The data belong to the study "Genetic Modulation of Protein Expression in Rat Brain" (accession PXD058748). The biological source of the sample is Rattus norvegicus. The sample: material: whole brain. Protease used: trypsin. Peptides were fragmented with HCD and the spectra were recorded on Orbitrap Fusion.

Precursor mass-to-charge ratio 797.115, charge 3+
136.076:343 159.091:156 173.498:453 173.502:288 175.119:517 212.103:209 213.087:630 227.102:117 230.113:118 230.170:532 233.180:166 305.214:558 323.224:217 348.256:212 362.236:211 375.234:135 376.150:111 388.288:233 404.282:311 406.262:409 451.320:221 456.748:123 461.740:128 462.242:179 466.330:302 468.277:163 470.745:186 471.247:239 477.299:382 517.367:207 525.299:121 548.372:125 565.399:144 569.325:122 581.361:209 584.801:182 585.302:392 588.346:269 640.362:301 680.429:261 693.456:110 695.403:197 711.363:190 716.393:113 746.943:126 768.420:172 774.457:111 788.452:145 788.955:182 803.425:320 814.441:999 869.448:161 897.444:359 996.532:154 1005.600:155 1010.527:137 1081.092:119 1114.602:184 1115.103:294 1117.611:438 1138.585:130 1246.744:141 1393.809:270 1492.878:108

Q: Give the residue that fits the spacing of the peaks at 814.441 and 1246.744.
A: A gap of 432.303 fits lysine (K) with a TMTpro tag, residue mass 432.302.

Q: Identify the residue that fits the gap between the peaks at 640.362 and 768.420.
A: The interval measures 128.058 and matches glutamine (Q), residue mass 128.059.

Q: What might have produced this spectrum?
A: (+304.21)-TAYQEVFK(+304.21)PENVSLR
ID confidence: 0.99

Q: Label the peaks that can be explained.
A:
814.441: y7+
305.214: tag ion
175.119: y1+
406.262: b1+
477.299: b2+
136.076: Y immonium
640.362: b3+
1393.809: y9+
588.346: y5+
788.955: b8++ iso1
768.420: b4+
996.532: b6+
788.452: b8++
1246.744: y8+
375.234: y3+
746.943: y10++
1492.878: y10+

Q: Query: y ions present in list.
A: y1, y3, y5, y7, y8, y9 and y10.

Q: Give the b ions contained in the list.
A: b1, b2, b3, b4, b6 and b8.

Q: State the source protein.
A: Nonsense-mediated mRNA decay factor (Smg5, E9PU03), residues 42 to 56.

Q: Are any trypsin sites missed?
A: It has none.